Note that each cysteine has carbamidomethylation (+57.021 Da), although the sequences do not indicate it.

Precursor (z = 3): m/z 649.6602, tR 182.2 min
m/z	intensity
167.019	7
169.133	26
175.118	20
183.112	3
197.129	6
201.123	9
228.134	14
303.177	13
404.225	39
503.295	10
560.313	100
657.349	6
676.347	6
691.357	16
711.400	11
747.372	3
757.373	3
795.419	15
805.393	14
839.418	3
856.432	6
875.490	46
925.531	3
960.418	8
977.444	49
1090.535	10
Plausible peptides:
  LNATLDEVLGDNMGVTGAR picked at isotope +1: very likely
PTMs: none
Theoretical neutral mass: 1944.9575 Da
Intensity explained: 71%
Cleavages seen: 11 of 18
Residues the ladder does not order: L1-N2, A3-E7, G10-D11, G17-A18
Peaks accounted for:
* 175.118 = y1
* 183.112 = internal VT-H2O
* 201.123 = internal VT
* 228.134 = b2
* 303.177 = y3
* 404.225 = y4
* 503.295 = y5
* 560.313 = y6
* 691.357 = y7
* 757.373 = b7
* 805.393 = y8
* 839.418 = b8-NH3
* 856.432 = b8
* 960.418 = y10-NH3
* 977.444 = y10
* 1090.535 = y11

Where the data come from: The specimen is from Pseudomonas putida KT2440. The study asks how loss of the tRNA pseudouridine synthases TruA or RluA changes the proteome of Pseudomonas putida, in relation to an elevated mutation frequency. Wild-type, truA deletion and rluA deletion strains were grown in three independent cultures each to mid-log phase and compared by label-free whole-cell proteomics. Recorded for this sample: strain: PaW85 (KT2440 isogenic); material: whole cells; genotype: truA deletion; medium: M9 glucose + casamino acids; time: mid-log phase. Proteolytic enzyme: trypsin. MS instrument: LTQ Orbitrap XL.